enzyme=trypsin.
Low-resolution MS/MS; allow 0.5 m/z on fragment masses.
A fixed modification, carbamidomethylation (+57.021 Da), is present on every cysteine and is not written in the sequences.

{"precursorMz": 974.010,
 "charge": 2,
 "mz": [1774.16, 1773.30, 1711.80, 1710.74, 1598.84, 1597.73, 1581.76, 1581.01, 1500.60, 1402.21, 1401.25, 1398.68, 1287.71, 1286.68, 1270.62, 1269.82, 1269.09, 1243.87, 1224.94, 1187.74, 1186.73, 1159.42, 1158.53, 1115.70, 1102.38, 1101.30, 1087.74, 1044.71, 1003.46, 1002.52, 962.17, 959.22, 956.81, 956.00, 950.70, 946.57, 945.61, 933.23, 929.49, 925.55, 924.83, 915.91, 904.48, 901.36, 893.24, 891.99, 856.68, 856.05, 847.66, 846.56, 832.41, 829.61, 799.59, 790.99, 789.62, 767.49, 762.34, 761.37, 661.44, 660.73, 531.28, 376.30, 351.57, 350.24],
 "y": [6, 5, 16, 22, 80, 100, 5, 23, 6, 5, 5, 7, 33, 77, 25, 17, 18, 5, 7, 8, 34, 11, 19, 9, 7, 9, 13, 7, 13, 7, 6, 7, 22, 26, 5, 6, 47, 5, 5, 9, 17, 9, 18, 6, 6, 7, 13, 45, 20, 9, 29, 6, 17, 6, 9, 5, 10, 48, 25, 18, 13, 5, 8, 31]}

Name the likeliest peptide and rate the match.
VHLPVDQGGVLATENQNR (99%)

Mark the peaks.
531.28 -> y4, 761.37 -> y6 +TE, 832.41 -> y7 +A, 945.61 -> y8 +L, 1044.71 -> y9 +V, 1101.30 -> y10 +G, 1158.53 -> y11 +G, 1286.68 -> y12 +Q, 1500.60 -> y14 +VD, 1597.73 -> y15 +P, 799.59 -> y15(2+), 1710.74 -> y16 +L, 856.05 -> y16(2+), 924.83 -> y17(2+) +H, 350.24 -> b3 +VHL, 661.44 -> b6 +PVD, 789.62 -> b7 +Q, 846.56 -> b8 +G, 1002.52 -> b10 +GV, 1115.70 -> b11 +L, 1186.73 -> b12 +A, 829.61 -> b8-NH3, 1270.62 -> b13-NH3, 1398.68 -> b14-H2O, 1087.74 -> a11, 1269.82 -> b13-H2O or y12-NH3, 762.34 -> y6+i, 946.57 -> y8+i, 1102.38 -> y10+i, 1159.42 -> y11+i, 1187.74 -> b12+i, 1598.84 -> y15+i, 1711.80 -> y16+i